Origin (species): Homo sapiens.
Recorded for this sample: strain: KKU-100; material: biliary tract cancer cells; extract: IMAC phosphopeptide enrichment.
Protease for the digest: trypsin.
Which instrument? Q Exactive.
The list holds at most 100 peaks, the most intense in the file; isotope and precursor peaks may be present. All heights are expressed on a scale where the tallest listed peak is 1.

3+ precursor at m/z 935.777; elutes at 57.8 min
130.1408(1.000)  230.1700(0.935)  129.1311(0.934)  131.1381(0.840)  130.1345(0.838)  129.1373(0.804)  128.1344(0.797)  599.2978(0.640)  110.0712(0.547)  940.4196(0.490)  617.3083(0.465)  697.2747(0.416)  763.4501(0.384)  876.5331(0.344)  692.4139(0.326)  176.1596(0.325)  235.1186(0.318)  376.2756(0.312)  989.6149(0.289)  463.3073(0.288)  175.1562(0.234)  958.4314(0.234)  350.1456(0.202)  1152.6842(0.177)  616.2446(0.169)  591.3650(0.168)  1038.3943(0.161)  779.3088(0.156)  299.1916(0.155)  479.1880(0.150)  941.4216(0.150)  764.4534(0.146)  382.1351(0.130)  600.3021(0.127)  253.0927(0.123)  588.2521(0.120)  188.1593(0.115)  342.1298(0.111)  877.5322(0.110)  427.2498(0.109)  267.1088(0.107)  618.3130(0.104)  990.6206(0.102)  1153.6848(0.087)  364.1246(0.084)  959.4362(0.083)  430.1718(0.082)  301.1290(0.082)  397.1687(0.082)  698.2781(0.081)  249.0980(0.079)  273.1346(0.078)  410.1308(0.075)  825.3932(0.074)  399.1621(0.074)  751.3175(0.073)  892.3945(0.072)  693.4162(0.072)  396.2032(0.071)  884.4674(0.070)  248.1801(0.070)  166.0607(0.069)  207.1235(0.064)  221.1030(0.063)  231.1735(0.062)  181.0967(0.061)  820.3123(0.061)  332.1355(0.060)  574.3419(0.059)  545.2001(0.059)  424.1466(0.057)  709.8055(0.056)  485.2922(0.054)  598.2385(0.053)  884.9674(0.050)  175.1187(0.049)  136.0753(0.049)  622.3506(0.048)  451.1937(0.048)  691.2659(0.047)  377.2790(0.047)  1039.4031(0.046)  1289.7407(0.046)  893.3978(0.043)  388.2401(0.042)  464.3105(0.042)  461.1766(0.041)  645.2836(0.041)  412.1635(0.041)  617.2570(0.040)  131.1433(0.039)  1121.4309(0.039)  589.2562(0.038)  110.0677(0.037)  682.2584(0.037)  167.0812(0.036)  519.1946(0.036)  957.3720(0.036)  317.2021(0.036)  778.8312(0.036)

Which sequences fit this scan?
(+229.16)-S(+79.97)QGDPEDPHDEHYLLATQSK(+229.16)
Confidence: 99%

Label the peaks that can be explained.
immonium H: 110.07
reporter: 128.13
reporter: 129.13
reporter: 129.14
reporter: 130.13
reporter: 130.14
reporter: 131.14
reporter: 131.14
immonium Y: 136.08
int PH-CO: 207.12
tag ion: 230.17
tag ion isotope: 231.17
int PH: 235.12
int EH-H2O: 249.10
int HD: 253.09
int EH: 267.11
int HY-CO: 273.13
int HY: 301.13
int DPE: 342.13
int DPH: 350.15
int HDE-H2O: 364.12
y1: 376.28
y1 isotope: 377.28
int HDE: 382.14
b1: 397.17
int EHY-H2O: 412.16
b2-H3PO4: 427.25
int EHY: 430.17
y2: 463.31
y2 isotope: 464.31
int EDPH: 479.19
int HDEH: 519.19
int DEHY: 545.20
y3-NH3: 574.34
y3: 591.37
b4-H3PO4: 599.30
b4-H3PO4 isotope: 600.30
int PHDEH: 616.24
b10-H3PO4++: 645.28
int PEDPHD: 691.27
y4: 692.41
y4 isotope: 693.42
b4: 697.27
b4 isotope: 698.28
b11-H3PO4++: 709.81
y5: 763.45
y5 isotope: 764.45
int PHDEHY: 779.31
b6-H3PO4: 825.39
y6: 876.53
y6 isotope: 877.53
y13++: 884.47
y13++ isotope: 884.97
b7-H3PO4: 940.42
b7-H3PO4 isotope: 941.42
y7: 989.61
y7 isotope: 990.62
b7: 1038.39
b7 isotope: 1039.40
y8: 1152.68
y8 isotope: 1153.68
y9: 1289.74